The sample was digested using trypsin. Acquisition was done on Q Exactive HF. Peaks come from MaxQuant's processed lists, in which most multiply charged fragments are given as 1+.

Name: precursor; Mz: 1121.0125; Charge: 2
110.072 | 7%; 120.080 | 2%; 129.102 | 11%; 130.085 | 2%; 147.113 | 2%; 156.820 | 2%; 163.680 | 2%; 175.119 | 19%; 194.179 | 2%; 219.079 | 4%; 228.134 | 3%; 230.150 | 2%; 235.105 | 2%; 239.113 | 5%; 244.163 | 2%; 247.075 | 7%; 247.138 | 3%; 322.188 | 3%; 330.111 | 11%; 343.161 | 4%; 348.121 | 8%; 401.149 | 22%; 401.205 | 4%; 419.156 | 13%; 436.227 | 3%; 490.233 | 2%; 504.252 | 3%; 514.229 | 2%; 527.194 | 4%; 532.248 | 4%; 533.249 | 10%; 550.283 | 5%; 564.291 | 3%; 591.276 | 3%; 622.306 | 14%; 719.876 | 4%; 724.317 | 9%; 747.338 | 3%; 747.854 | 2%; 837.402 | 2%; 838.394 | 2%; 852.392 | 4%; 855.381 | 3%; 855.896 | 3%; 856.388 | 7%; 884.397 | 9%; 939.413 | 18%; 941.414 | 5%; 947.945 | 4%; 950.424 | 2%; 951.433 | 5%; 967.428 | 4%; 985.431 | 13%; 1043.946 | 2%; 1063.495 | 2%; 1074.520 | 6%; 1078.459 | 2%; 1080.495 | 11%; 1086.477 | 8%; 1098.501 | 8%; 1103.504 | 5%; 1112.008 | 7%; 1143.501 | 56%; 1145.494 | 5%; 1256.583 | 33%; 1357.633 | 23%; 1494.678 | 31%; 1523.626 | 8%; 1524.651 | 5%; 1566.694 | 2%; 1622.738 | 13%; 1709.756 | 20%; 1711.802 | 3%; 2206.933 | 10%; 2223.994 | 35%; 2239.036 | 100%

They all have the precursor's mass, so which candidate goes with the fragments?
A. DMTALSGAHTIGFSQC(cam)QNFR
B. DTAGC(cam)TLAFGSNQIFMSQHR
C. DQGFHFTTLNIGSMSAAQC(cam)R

A, i.e. DMTALSGAHTIGFSQC(cam)QNFR.

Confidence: 99%
Identified fragments: 175.119 y1, 322.188 y2, 436.227 y3, 564.291 y4, 724.317 y5, 852.392 y6, 939.413 y7, 1086.477 y8, 1143.501 y9, 1256.583 y10, 1357.633 y11, 1494.678 y12, 747.854 y12(2+), 1622.738 y14, 1709.756 y15, 855.381 y15(2+), 1063.495 y19(2+), 247.075 b2, 348.121 b3, 419.156 b4, 532.248 b5, 747.338 b8, 884.397 b9, 985.431 b10, 330.111 b3-H2O, 401.149 b4-H2O, 514.229 b5-H2O, 967.428 b10-H2O, 1080.495 b11-H2O, 951.433 b18-H2O(2+), 219.079 a2, 1112.008 p-H2O(2+), 239.113 internal-HT, 110.072 immonium H, 120.080 immonium F